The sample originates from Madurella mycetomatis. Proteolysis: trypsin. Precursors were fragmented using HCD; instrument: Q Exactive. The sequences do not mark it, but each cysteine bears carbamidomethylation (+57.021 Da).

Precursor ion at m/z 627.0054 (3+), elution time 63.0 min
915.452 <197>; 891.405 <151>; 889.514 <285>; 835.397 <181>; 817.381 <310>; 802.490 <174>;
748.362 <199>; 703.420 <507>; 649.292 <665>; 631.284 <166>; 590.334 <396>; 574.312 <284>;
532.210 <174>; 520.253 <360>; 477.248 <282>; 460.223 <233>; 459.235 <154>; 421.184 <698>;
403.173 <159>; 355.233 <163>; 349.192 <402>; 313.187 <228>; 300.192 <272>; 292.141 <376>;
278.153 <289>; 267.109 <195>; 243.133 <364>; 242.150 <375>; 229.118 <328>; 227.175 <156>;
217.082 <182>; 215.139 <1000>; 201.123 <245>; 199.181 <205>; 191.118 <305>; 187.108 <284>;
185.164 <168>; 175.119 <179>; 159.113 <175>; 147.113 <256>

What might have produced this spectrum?
  IEPGHEVEVSVLLQAMK | almost certain, 99%

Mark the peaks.
215.139 [a2]; 421.184 [internal EPGH]; 649.292 [internal PGHEVE]; 703.420 [y6]; 349.192 [y3]; 590.334 [y5]; 292.141 [internal PGH]; 243.133 [b2]; 520.253 [internal PGHEV]; 278.153 [y2]; 889.514 [y8]; 477.248 [y4]; 300.192 [internal SVL]; 147.113 [y1]; 460.223 [y4-NH3]; 313.187 [internal LQA]; 802.490 [y7]; 355.233 [internal LLQ]; 459.235 [y4-H2O]; 891.405 [b8]

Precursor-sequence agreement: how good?
The calculated m/z equals 627.0046; accordingly, the error equals +1.2 ppm.